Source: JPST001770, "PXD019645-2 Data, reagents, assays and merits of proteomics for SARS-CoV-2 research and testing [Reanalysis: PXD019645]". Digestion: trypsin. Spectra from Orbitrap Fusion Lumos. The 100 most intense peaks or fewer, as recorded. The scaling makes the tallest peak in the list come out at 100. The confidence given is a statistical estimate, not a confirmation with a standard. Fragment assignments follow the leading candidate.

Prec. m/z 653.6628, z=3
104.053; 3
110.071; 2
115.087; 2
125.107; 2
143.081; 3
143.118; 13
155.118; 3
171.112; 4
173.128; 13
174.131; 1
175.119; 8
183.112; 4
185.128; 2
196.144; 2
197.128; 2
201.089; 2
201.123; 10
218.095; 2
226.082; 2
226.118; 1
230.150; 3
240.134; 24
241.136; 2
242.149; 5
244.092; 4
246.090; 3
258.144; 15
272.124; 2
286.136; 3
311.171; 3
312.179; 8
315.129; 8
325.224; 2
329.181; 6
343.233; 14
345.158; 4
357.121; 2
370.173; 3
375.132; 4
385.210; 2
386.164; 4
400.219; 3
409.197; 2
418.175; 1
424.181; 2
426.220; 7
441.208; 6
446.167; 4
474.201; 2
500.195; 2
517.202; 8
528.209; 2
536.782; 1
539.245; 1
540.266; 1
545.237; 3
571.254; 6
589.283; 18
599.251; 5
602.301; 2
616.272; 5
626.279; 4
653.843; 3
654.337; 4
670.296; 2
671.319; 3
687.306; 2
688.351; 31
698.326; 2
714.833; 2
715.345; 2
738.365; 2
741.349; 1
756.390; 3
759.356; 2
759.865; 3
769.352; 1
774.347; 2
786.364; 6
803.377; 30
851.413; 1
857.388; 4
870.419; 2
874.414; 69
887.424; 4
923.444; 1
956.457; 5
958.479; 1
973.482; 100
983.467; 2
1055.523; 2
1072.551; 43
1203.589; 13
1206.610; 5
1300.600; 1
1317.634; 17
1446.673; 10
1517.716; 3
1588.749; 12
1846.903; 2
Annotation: y1 +R 175.119, y2 +H 312.179, y3 +N 426.220, y4 +Y 589.283, y5 +V 688.351, y6 +D 803.377, y7 +A 874.414, y8 +V 973.482, y9 +V 1072.551, y9++ 536.782, y10 +M 1203.589, y10++ 602.301, y11 +N 1317.634, y12 +E 1446.673, y13 +A 1517.716, y13++ 759.356, y14 +A 1588.749, y15++ +I 851.413, y17++ +SG 923.444, b2 +LS 201.123, b3 +G 258.144, b8 756.390, b9 +M 887.424, y3-NH3 409.197, y5-NH3 671.319, y7-NH3 857.388, y8-NH3 956.457, y9-NH3 1055.523, y11-NH3 1300.600, y12-H2O++ 714.833, b2-H2O 183.112, b3-H2O 240.134, a2 173.128, a3 230.150, int. AA-CO 115.087, int. AA 143.081, int. GI-CO 143.118, int. GI 171.112, int. IA 185.128, int. NM-CO 218.095, int. EN-H2O 226.082, int. GIA 242.149, int. EN 244.092, int. NM 246.090, int. AAE 272.124, int. AEN 315.129, int. SGIA 329.181, int. NMV 345.158, int. ENM-H2O 357.121, int. ENM 375.132, int. IAAE 385.210, int. AAEN 386.164, int. AENM 446.167, int. ENMV 474.201, imm M 104.053, imm H 110.071, a2 iso1 174.131, b3-H2O iso1 241.136
Ranking:
1. LSGIAAENMVVADVYNHR: 99%
Formula: C84H135N25O27S
Theoretical neutral mass: 1957.9680 Da
Error: -0.7 ppm
Intensity explained: 81%
Backbone bonds with an ion: 17 of 17
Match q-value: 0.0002
Precursor neutral mass: 1957.967 Da